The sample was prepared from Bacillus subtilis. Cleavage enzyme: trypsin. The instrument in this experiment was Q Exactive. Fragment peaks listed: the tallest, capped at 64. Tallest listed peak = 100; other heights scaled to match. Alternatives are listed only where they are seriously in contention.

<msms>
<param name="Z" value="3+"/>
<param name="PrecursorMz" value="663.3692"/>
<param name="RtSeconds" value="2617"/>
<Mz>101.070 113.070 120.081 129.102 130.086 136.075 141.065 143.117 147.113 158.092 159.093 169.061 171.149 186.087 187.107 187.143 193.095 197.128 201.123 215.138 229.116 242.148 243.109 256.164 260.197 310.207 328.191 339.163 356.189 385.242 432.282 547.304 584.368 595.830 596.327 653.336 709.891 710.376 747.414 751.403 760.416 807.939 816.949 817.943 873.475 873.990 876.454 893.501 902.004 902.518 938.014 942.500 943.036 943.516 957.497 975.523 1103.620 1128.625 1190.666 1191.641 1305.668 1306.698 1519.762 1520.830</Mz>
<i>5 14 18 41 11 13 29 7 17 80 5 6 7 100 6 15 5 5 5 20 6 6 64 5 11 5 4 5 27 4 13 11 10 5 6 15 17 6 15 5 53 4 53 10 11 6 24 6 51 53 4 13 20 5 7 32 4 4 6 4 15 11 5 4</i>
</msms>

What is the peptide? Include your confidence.
NAGLITLDSKVETVDATLK (0.99)

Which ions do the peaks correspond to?
- b2, 186.09
- a2, 158.09
- b3, 243.11
- y14++, 760.42
- y15++, 816.95
- y17++, 902.00
- y1-H2O, 129.10
- y9, 975.52
- b4, 356.19
- y8, 876.45
- internal IT, 215.14
- y1, 147.11
- y13++, 709.89
- y12, 1305.67
- internal IT-CO, 187.14
- y7, 747.41
- y12++, 653.34
- y4, 432.28
- y16++, 873.48
- y2, 260.20
- y5, 547.30
- y1-NH3, 130.09
- y11++ 13C, 596.33
- y17-NH3++, 893.50
- y11, 1190.67
- b2-NH3, 169.06
- internal AGL, 242.15
- internal LD, 229.12
- y14-H2O++, 751.40
- y11++, 595.83
- internal IT-H2O, 197.13
- internal TV, 201.12
- b4-NH3, 339.16
- y15-H2O++, 807.94
- internal GLIT, 385.24
- y10, 1103.62

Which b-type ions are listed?
b2, b3 and b4.